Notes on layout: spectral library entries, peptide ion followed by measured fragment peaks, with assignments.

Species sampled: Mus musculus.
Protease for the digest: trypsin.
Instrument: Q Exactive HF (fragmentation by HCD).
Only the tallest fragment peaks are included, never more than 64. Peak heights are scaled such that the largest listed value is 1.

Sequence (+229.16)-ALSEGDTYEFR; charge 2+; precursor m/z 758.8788
102.0554; 0.09 imm. E
110.0716; 0.22
112.0872; 0.12 imm. R-NH3
115.0868; 0.11
116.0709; 0.10
120.0810; 0.23 imm. F
136.0758; 0.37 imm. Y
158.0925; 0.46 y1-NH3
173.1497; 0.06
175.1190; 0.74 y1
176.1598; 0.10
186.0874; 0.21
186.1531; 0.08
188.1598; 0.09
190.0975; 0.13
207.5010; 0.20
215.1140; 0.07
225.0981; 0.11
229.1670; 0.05
230.1702; 1.00 tag ion
232.1404; 0.55
237.1235; 0.06 internal TY-CO
248.1807; 0.42
249.1232; 0.05
265.1181; 0.06 internal TY
271.1764; 0.07
273.2123; 0.30 a1
288.2028; 0.10
293.1131; 0.06 internal YE
299.1713; 0.19
301.2072; 0.44 b1
301.8835; 0.19
305.1607; 0.17 y2-NH3
322.1872; 0.67 y2
345.2243; 0.30
376.2754; 0.12
386.2964; 0.08 a2
414.2915; 0.24 b2
460.2509; 0.15
473.3282; 0.06 a3
501.3232; 0.12 b3
589.2949; 0.18
604.3165; 0.07
614.2939; 0.06 y4
630.3655; 0.14 b4
671.3143; 0.06
687.3871; 0.07 b5
715.3409; 0.58 y5
802.4144; 0.54 b6
875.4658; 0.07 a7
885.4512; 0.13 b7-H2O
885.5222; 0.06
887.3886; 0.14 y7
903.4623; 0.25 b7
1016.4290; 0.06 y8
1038.5266; 0.06 a8
1066.5250; 0.07 b8
1103.4629; 0.16 y9
1195.5679; 0.12 b9
1216.5479; 0.12 y10
1287.5841; 0.09
1344.6073; 0.06
1359.6187; 0.34
1361.6331; 0.33
Assignment confidence: 99%

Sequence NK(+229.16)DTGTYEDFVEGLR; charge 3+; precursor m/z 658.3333
113.0712; 0.06
116.0709; 0.05
119.0494; 0.06
120.0810; 0.27 imm. F
136.0758; 1.00 imm. Y
141.0659; 0.05 internal TG-H2O
143.0815; 0.05
143.1179; 0.05
158.0924; 0.19 y1-NH3
159.0764; 0.09 internal TG
171.0764; 0.12
175.1190; 0.46 y1
189.0870; 0.10 internal DT-CO
199.0714; 0.07 internal DT-H2O
200.0555; 0.06
202.0863; 0.05
207.6885; 0.05
217.0819; 0.07 internal DT
219.1491; 0.05
230.1702; 0.80 tag ion
235.1076; 0.06 internal DF-CO
237.1233; 0.16 internal TY-CO
245.0767; 0.06 internal ED
256.0929; 0.05
263.1025; 0.10 internal DF
265.1182; 0.13 internal TY
271.1761; 0.05 y2-NH3
276.1343; 0.06
286.1397; 0.07 internal VEG
293.1132; 0.09 internal YE
313.2436; 0.09
328.1977; 0.10 y3-NH3
343.2541; 0.05
345.2243; 0.53 y3
376.2757; 0.14
386.2598; 0.18
392.1448; 0.06 internal EDF
408.1399; 0.10 internal YED
444.3143; 0.08 a2
455.2815; 0.09 b2-NH3
457.2405; 0.09 y4-NH3
472.3092; 0.49 b2
473.2555; 0.06
473.2922; 0.06 internal K(+229.16)D
474.2671; 0.31 y4
489.3350; 0.06
489.3601; 0.08
515.3377; 0.05
570.3080; 0.05 b3-NH3
573.3357; 0.28 y5
587.3224; 0.74
618.4024; 0.06
630.3683; 0.05
643.3251; 0.08
688.3822; 0.09 b4
720.4041; 0.61 y6
745.4048; 0.06 b5
828.4395; 0.06 b6-H2O
835.4309; 0.50 y7
846.4517; 0.05 b6
946.4634; 0.12 y8-H2O
964.4734; 0.38 y8
1127.5382; 0.18 y9
1285.6058; 0.07 y11
Assignment confidence: 99%

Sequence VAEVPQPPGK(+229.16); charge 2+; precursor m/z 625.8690
101.0713; 0.07 imm. Q
102.0554; 0.12 imm. E
110.0716; 0.34
112.0873; 0.03
115.0869; 0.22
136.0757; 0.09
143.1179; 0.29 a2
145.0518; 0.05
146.0489; 0.04
147.0585; 0.04
155.1260; 0.03
158.0925; 0.03
169.1336; 0.03
171.1128; 0.86 b2
173.0920; 0.03 internal AE-CO
173.1496; 0.04
175.1190; 0.16
175.1563; 0.04
176.1597; 0.05
181.0972; 0.03
183.1129; 0.13
186.1529; 0.04
187.1441; 0.03
188.1596; 0.04
198.1236; 0.19 internal PQ-CO
201.0871; 0.13 internal AE
201.1234; 0.09 internal EV-CO
207.5777; 0.06
207.5837; 0.12
209.0920; 0.04
226.1186; 0.52 internal PQ
229.1183; 0.06 internal EV
230.1702; 0.63 tag ion
248.1807; 0.18
265.6785; 0.33
272.1602; 0.09 a3
273.2125; 0.03
300.1552; 0.65 b3
301.8852; 0.13
305.1608; 0.04
314.2047; 0.71
325.1868; 0.04 internal VPQ
331.2179; 0.06
359.2126; 0.05
371.2289; 0.05 a4
376.2755; 0.33 y1
393.1516; 0.05
397.2083; 0.04 internal AEVP
399.2230; 0.03 b4
400.2294; 0.04
421.1467; 0.04
433.2970; 0.34 y2
473.3281; 0.16
505.3189; 0.03
513.3147; 0.05
530.3499; 1.00 y3
540.3346; 0.05
558.3458; 0.03
590.3903; 0.03
609.3920; 0.03 y4-H2O
737.4517; 0.03
738.4349; 0.15 y5-NH3
817.4771; 0.05
852.5134; 0.19 y6
Assignment confidence: 99%

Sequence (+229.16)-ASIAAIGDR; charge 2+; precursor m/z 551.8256
110.0716; 0.10
112.0872; 0.11 imm. R-NH3
115.0869; 0.05
116.0709; 0.11
136.0758; 0.04
157.1085; 0.03 y1-H2O
157.1335; 0.03 internal IA-CO
158.0561; 0.03
158.0925; 0.23 y1-NH3
173.0559; 0.03 internal GD
173.1286; 0.03 internal SI-CO
173.1496; 0.04
175.1190; 1.00 y1
185.1285; 0.04 internal IA
186.1530; 0.06
188.1597; 0.07
201.1235; 0.03 internal SI
212.1029; 0.03
230.1703; 0.58 tag ion
248.1808; 0.05
255.1087; 0.03
256.1656; 0.04 internal IAA
272.1603; 0.07 internal SIA
273.1192; 0.09 y2-NH3
273.2123; 0.17 a1
286.1397; 0.03 internal IGD
288.2027; 0.04
290.1457; 0.03 y2
301.2073; 0.19 b1
301.8839; 0.03
312.1299; 0.03
325.1869; 0.03
330.1407; 0.18 y3-NH3
343.1976; 0.09 internal SIAA
347.1673; 0.07 y3
360.2444; 0.07 a2
370.2288; 0.03 b2-H2O
376.2757; 0.09
388.2393; 0.28 b2
443.2246; 0.08 y4-NH3
460.2512; 0.05 y4
473.3285; 0.11 a3
483.3127; 0.03 b3-H2O
501.3235; 0.27 b3
514.2626; 0.03 y5-NH3
531.2888; 0.07 y5
542.8193; 0.04 p-H2O++
544.3654; 0.03 a4
572.3605; 0.60 b4
602.3258; 0.12 y6
615.4031; 0.08 a5
643.3978; 0.67 b5
715.4102; 0.05 y7
728.4880; 0.03 a6
756.4821; 0.07 b6
802.4421; 0.17 y8
813.5034; 0.04 b7
873.4791; 0.13
927.4921; 0.04
928.5338; 0.09 b8
930.5018; 0.04
944.5164; 0.16
945.5152; 0.38
947.5258; 0.31
Assignment confidence: 99%

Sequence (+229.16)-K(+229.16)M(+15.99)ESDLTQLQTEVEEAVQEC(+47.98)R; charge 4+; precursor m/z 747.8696
101.0714; 0.21 imm. Q
102.0554; 0.12 imm. E
116.0709; 0.04
136.0758; 0.04
158.0925; 0.04 y1-NH3
175.1191; 1.00 y1
183.1129; 0.05
195.0766; 0.05
197.1286; 0.05
201.1235; 0.07 internal DL-CO
203.1027; 0.05 internal TE-CO
212.1030; 0.12 internal TQ-H2O
213.0871; 0.08 internal TE-H2O
229.1184; 0.08 internal DL
230.1137; 0.07 internal TQ
230.1703; 0.12 tag ion
231.0977; 0.13 internal TE
241.0819; 0.05
242.1500; 0.07 internal QL
301.8890; 0.04
325.1870; 0.06
326.1129; 0.39 y2
376.2758; 0.12
421.2335; 0.07
437.1450; 0.48 y3-H2O
455.1555; 0.05 y3
484.2151; 0.04
501.2873; 0.29
520.3297; 0.09
532.7848; 0.05
533.2865; 0.54 b5++
548.1771; 0.10
557.8294; 0.10
565.2038; 0.28 y4-H2O
566.1874; 0.43 y4-NH3
583.2144; 0.12 y4
589.8285; 0.33 b6++
599.3480; 0.12
608.3531; 0.12
616.8669; 0.07
618.3361; 0.05
620.3247; 0.06
631.3469; 0.31 b7-H2O++
639.8545; 0.05
640.3525; 0.33 b7++
647.2462; 0.06
648.8656; 0.10
658.3867; 0.08
663.3774; 0.10
672.3826; 0.33
682.2831; 0.13 y5
682.3685; 0.06
690.3846; 0.15
695.3767; 0.19 b8-H2O++
703.8810; 0.08
704.3816; 0.82 b8++
728.9247; 0.07
733.4088; 0.07
734.4122; 0.09
753.3204; 0.07 y6
760.9240; 0.24 b9++
824.9528; 0.08 b10++
833.4797; 0.04
866.4714; 0.05 b11-H2O++
Assignment confidence: 90%